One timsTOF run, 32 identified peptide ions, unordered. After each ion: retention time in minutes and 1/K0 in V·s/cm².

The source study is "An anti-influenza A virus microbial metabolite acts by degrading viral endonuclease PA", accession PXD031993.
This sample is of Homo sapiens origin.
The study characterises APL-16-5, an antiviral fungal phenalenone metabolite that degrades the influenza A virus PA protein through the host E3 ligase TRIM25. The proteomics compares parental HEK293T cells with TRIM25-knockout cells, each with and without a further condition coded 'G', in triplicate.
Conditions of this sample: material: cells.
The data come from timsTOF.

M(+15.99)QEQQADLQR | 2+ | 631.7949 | 8.5 min | 0.927
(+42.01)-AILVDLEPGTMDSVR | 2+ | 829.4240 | 61.1 min | 1.077
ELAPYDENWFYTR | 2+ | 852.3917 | 67.2 min | 1.085
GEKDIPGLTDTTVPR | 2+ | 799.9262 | 36.3 min | 1.062
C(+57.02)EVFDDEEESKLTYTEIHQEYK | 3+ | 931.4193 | 45.3 min | 1.112
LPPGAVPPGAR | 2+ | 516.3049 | 22.7 min | 0.875
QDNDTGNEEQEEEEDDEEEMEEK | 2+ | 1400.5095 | 21.8 min | 1.280
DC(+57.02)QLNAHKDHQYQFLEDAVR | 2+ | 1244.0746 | 38.2 min | 1.328
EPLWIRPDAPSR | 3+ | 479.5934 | 40.3 min | 0.840
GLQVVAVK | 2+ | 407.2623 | 29.1 min | 0.781
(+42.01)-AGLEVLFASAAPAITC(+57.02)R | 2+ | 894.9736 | 89.9 min | 1.191
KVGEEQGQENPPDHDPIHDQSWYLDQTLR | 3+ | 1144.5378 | 47.1 min | 1.120
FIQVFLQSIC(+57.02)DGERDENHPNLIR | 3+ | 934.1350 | 69.9 min | 1.127
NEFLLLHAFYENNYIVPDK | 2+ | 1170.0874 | 80.1 min | 1.336
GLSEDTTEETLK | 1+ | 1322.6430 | 23.1 min | 1.341
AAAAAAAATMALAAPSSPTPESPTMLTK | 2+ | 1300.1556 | 64.3 min | 1.326
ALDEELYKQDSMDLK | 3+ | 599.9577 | 42.1 min | 0.839
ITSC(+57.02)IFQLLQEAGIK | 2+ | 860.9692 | 87.3 min | 1.102
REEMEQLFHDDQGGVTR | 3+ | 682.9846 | 33.4 min | 0.889
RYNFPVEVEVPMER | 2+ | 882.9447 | 58.7 min | 1.107
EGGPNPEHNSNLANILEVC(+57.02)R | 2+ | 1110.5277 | 51.4 min | 1.197
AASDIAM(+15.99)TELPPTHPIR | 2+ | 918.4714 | 36.3 min | 1.166
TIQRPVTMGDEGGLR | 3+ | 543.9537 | 26.9 min | 0.825
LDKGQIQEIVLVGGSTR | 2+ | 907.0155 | 51.7 min | 1.139
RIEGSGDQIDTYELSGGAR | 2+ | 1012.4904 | 32.7 min | 1.162
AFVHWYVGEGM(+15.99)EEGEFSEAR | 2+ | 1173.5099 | 54.7 min | 1.272
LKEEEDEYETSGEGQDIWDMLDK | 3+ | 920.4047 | 68.4 min | 0.976
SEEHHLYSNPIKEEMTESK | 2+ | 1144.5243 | 23.0 min | 1.275
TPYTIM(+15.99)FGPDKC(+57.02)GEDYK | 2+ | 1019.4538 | 41.8 min | 1.184
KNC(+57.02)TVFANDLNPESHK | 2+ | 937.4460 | 25.4 min | 1.125
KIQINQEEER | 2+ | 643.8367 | 10.2 min | 0.951
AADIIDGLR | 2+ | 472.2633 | 42.3 min | 0.822